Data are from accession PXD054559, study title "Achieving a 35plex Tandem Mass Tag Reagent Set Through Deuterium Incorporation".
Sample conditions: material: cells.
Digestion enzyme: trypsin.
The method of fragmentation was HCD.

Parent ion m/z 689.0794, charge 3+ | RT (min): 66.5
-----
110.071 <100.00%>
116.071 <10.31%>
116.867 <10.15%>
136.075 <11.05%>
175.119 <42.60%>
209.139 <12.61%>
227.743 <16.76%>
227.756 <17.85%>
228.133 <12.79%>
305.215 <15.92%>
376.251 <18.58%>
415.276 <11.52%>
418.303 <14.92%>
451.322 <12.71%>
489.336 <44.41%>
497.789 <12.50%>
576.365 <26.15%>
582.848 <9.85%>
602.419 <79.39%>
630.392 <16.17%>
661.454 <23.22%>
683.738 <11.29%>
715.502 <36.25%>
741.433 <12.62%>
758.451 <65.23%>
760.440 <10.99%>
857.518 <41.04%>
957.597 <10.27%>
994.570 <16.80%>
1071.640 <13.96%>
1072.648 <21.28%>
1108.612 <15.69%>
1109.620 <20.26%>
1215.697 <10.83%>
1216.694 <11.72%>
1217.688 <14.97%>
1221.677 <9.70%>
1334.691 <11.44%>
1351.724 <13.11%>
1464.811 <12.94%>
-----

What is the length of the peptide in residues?
Residues: 15.

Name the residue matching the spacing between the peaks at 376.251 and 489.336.
A residue mass of 113.084, that of leucine or isoleucine (L/I), matches the observed gap of 113.085.

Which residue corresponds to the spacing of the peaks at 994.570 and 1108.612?
The difference is 114.042, which corresponds to asparagine (N), residue mass 114.043.

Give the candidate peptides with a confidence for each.
(tmtpro)-ALLLNQNHVQTLQLR
Conf.: 0.99

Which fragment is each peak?
110.071: immonium H
175.119: y1
228.133: int(LN)
305.215: tag ion
376.251: b1
489.336: b2
497.789: y8++
602.419: b3
630.392: y5
715.502: b4
741.433: y6-NH3
758.451: y6
857.518: y7
957.597: b6
994.570: y8
1071.640: b7
1108.612: y9
1109.620: y9 13C

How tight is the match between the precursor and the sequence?
We calculate m/z 689.0782, so the error is +1.7 ppm.

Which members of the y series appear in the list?
y1, y5, y6, y7, y8 and y9.

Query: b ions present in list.
b1, b2, b3, b4, b6 and b7.

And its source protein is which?
Tetratricopeptide repeat protein 13 (TTC13, Q8NBP0), residues 343 to 357.